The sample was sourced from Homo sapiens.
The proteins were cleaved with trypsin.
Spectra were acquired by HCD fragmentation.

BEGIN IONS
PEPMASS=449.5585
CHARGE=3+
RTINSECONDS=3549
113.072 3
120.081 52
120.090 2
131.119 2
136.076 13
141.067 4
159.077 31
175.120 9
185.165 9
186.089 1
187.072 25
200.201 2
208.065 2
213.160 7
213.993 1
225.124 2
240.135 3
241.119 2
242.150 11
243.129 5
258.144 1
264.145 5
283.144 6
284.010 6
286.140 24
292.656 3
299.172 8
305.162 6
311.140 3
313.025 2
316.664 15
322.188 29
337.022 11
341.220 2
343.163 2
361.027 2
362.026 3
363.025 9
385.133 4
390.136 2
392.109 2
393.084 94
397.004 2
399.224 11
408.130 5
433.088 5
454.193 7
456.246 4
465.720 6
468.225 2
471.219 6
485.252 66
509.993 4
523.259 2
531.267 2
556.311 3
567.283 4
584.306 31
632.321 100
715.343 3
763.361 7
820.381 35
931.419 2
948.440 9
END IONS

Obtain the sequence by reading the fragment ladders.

The precursor m/z of 449.5585 at charge 3+ translates to a neutral mass of 1345.654 Da.

From a start of water plus a proton (19.018), the y ions read from the C-terminal end:
y1 175.120: +156.102 = R
y2 322.188: +147.068 = F
y3 485.252: +163.064 = Y
y4 632.321: +147.069 = F
y5 763.361: +131.040 = M
y6 820.381: +57.020 = G
y7 948.440: +128.059 = Q
How far from the last y ion to MH+? 398.22 = a gap of unknown composition

Beginning at a proton (1.007), read the b ions from the N-terminus:
b? 187.072: +186.065 = possibly W, or A + D, or E + G (order not shown)
b? 286.140: +99.068 = V
b? 399.224: +113.084 = L/I
b? 584.306: +185.082 = possibly A + N, or G + Q (order not shown)
b? 715.343: +131.037 = M

These steps get as far as {186.065}VLQGMFYFR, leaving the gaps open. Any L could be I.

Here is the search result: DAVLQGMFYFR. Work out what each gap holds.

Gap 186.065 -> DA (186.064)
Whole peptide: calculated 1345.649 Da, measured 1345.654.

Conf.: confident, 99%
Explained peaks:
| m/z | ion |
|---|---|
| 120.08 | imm(F) |
| 136.08 | imm(Y) |
| 159.08 | a2 |
| 175.12 | y1 |
| 185.17 | int VL-CO |
| 186.09 | int QG |
| 187.07 | b2 |
| 213.16 | int VL |
| 242.15 | int LQ |
| 243.13 | y3++ |
| 258.14 | a3 |
| 283.14 | int FY-CO |
| 286.14 | b3 |
| 299.17 | int LQG |
| 305.16 | y2-NH3 |
| 311.14 | int FY |
| 316.66 | y4++ |
| 322.19 | y2 |
| 341.22 | int VLQ |
| 399.22 | b4 |
| 468.23 | y3-NH3 |
| 485.25 | y3 |
| 531.27 | y8++ |
| 556.31 | a6 |
| 567.28 | b6-NH3 |
| 584.31 | b6 |
| 632.32 | y4 |
| 715.34 | b7 |
| 763.36 | y5 |
| 820.38 | y6 |
| 931.42 | y7-NH3 |
| 948.44 | y7 |